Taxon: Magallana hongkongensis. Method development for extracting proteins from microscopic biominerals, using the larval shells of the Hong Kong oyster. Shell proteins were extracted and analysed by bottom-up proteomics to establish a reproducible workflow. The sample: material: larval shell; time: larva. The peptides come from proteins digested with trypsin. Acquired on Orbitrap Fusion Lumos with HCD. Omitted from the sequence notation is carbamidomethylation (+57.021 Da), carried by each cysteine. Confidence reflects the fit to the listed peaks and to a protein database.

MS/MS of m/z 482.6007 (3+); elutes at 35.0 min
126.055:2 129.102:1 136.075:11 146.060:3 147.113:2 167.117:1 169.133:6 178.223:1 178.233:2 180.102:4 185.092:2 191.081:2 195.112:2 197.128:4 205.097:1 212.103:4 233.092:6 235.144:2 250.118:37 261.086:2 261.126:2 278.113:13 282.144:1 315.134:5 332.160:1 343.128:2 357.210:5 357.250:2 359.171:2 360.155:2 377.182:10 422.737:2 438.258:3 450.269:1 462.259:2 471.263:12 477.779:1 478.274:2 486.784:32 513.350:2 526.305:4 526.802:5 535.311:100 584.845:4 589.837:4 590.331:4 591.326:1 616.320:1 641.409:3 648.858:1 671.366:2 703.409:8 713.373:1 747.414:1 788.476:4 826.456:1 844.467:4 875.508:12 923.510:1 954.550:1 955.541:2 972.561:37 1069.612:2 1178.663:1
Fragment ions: 147.113 y1, 357.250 y3, 513.350 y4, 641.409 y5, 788.476 y6, 875.508 y7, 438.258 y7^2, 972.561 y8, 486.784 y8^2, 1069.612 y9, 535.311 y9^2, 357.210 y9^3, 584.845 y10^2, 278.113 b2, 377.182 b3, 129.102 y1-18, 954.550 y8-18, 955.541 y8-17, 477.779 y8-18^2, 478.274 y8-17^2, 526.305 y9-18^2, 526.802 y9-17^2, 261.086 b2-17, 359.171 b3-18, 360.155 b3-17, 250.118 a2, 167.117 PP-28 internal, 169.133 VP-28 internal, 185.092 PS internal, 195.112 PP internal, 197.128 VP internal, 282.144 PPS internal, 332.160 PSF internal, 616.320 PSFQR internal, 713.373 PPSFQR internal, 136.075 imm. Y
Proposed sequence: NYVPPSFQRPLK
Posterior probability: 99%
Molecular formula: C68H104N18O17
Theoretical neutral mass: 1444.7827 Da
Error: -1.7 ppm
Matched intensity: 79%
Bond coverage: 9 of 11
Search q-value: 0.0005
Protein: Uncharacterized protein (A0A8W8L3U2)
Observed mass: 1444.780 Da
Residues whose order the peaks leave open: N1-Y2, P10-L11